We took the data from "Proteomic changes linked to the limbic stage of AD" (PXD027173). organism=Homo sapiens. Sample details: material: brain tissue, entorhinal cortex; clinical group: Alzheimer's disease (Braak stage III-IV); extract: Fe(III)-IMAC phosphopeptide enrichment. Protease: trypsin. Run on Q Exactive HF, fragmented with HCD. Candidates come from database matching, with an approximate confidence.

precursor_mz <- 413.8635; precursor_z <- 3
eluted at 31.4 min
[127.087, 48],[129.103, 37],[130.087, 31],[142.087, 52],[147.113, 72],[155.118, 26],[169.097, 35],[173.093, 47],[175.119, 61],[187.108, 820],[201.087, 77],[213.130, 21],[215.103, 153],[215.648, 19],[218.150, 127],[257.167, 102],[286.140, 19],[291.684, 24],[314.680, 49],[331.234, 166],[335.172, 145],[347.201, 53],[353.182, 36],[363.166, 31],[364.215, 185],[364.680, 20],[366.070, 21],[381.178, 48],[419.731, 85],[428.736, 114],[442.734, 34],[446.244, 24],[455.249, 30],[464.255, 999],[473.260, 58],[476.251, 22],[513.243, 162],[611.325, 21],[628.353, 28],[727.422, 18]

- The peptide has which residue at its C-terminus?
  R = arginine.

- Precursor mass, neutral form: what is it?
  1238.569 Da, i.e. (m/z − 1.00728) × 3.

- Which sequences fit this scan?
  DVAEVDT[Phospho]VRR (prob. 0.99)

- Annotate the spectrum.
  464.255 = y8-H3PO4^2, 187.108 = a2, 364.215 = y6-H3PO4^2, 513.243 = y8^2, 215.103 = b2, 428.736 = y7-H3PO4^2, 257.167 = y4-H3PO4^2, 201.087 = internal AE, 175.119 = y1, 314.680 = y5-H3PO4^2, 173.093 = internal AE-CO, 628.353 = y5-H3PO4, 286.140 = b3, 215.648 = y3^2, 727.422 = y6-H3PO4